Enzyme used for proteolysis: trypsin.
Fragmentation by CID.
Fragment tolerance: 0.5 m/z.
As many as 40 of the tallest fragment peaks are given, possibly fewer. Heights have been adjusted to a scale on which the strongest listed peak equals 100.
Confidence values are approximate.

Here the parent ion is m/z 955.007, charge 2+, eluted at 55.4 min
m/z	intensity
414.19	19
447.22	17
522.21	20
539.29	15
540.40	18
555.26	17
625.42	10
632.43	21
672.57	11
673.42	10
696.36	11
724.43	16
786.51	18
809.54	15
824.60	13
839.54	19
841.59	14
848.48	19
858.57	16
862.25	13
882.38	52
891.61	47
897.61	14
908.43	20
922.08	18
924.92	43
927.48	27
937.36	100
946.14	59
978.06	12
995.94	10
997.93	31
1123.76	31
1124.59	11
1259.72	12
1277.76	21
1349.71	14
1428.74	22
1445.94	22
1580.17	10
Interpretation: EIVSELN[Deamidated]KHIIGQDNAK, 70%
Neutral mass: 1907.999 Da
Ion assignments: {"447.22": "y4", "540.40": "b5-H2O", "632.43": "y6", "786.51": "b7", "841.59": "y8-NH3", "858.57": "y8", "882.38": "b16++", "897.61": "b8-NH3", "946.14": "prec-H2O++", "1123.76": "y10", "1124.59": "y10 13C", "1259.72": "b11-H2O", "1277.76": "b11", "1445.94": "b13-NH3"}